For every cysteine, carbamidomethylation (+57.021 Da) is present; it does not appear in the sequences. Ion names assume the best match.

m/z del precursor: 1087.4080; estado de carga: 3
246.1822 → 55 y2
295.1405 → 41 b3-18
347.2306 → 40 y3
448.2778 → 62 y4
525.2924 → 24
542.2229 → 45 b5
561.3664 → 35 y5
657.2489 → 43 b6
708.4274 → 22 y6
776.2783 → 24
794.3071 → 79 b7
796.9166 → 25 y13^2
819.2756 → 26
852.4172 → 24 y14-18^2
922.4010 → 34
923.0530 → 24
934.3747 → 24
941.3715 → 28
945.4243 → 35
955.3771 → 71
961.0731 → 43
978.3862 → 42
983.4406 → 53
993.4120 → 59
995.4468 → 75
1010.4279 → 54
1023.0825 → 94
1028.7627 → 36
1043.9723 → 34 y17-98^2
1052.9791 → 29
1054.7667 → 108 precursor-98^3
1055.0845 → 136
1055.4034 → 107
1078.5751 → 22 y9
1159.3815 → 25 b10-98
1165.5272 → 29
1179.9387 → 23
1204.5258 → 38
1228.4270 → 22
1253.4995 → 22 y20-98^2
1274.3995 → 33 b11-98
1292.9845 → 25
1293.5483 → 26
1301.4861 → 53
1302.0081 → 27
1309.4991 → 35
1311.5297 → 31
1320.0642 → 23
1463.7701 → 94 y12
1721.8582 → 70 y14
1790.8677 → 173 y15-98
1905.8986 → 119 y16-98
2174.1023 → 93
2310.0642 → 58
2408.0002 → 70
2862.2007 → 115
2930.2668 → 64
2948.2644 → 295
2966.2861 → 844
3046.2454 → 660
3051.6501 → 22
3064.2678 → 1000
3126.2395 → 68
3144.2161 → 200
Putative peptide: SPQNDDHS[Phospho]DT[Phospho]DS[Phospho]EENRDNQQFLTTVK (confidence 0.95)
Chemical formula: C121H189N38O62P3
Calculated monoisotopic mass: 3259.2017 Da
Precursor error: +0.1 ppm
Backbone bonds with an ion: 12 of 25
Taxon: Homo sapiens

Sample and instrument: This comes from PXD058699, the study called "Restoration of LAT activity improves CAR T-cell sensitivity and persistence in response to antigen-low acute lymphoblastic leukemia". Biological source: Homo sapiens. Protease for the digest: trypsin. Which instrument? Q Exactive HF-X. Charge deconvolution was applied to those fragments whose charge was readable.